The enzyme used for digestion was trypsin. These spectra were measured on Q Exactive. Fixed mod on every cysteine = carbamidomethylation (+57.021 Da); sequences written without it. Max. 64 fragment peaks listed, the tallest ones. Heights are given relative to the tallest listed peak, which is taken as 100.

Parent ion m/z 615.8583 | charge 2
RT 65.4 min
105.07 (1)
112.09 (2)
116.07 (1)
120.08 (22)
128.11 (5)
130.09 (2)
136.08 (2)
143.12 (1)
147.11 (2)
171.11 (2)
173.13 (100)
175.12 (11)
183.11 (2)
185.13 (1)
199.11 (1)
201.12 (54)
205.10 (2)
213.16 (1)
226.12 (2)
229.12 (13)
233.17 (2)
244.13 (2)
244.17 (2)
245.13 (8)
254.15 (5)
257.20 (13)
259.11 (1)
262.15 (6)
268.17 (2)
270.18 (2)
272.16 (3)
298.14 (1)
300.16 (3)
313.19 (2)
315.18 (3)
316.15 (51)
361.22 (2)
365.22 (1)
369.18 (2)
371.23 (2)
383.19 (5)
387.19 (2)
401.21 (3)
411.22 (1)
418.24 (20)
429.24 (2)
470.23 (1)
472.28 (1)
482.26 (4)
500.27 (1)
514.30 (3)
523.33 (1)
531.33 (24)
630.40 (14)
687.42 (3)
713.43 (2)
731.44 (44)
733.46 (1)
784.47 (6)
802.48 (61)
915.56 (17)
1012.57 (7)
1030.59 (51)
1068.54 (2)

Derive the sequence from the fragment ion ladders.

In neutral form, the 2+ precursor at m/z 615.8583 has a mass of 1229.702 Da.

Reading from the C-terminal end, the y series starts at water plus a proton (19.018):
y1 175.12: +156.10 = R
y2 262.15: +87.03 = S
y3 361.22: +99.07 = V
y4 418.24: +57.02 = G
y5 531.33: +113.09 = L/I
y6 630.40: +99.07 = V
y7 731.44: +101.04 = T
y8 802.48: +71.04 = A
y9 915.56: +113.08 = L/I
y10 1030.59: +115.03 = D
Final y -> MH+: 200.12 = possibly L/I + S, or T + V (order not shown)

From a start of one proton (1.007), the b ions read from the N-terminal end:
b2 201.12: +200.11 = possibly L/I + S, or T + V (order not shown)
b3 316.15: +115.03 = D
b4 429.24: +113.09 = L/I
b5 500.27: +71.03 = A

The steps fix <gap 200.11>DLATVLGVSR, where a mass stands for residues that they leave open. Mass does not tell L from I, so L stands for either.

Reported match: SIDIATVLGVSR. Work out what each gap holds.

200.11: SI, 200.116 by calculation
The peptide's calculated mass is 1229.698 Da.

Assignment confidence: 0.99
Labelled peaks: 173.13 a2, 802.48 y8, 201.12 b2, 1030.59 y10, 316.15 b3, 731.44 y7, 531.33 y5, 418.24 y4, 915.56 y9, 630.40 y6, 229.12 int(ID), 175.12 y1, 245.13 y2-NH3, 1012.57 y10-H2O, 784.47 y8-H2O, 262.15 y2, 254.15 int(ATV-H2O), 482.26 b5-H2O, 401.21 y4-NH3, 300.16 int(DIA), 514.30 y5-NH3, 272.16 int(ATV), 429.24 b4, 270.18 int(VLG), 361.22 y3, 183.11 b2-H2O, 244.13 int(GVS), 112.09 imm. R-NH3, 226.12 int(GVS-H2O), 713.43 y7-H2O, 371.23 int(TVLG), 171.11 int(LG), 411.22 b4-H2O, 298.14 b3-H2O, 213.16 int(VL), 185.13 int(IA), 143.12 int(LG-CO), 500.27 b5, 472.28 a5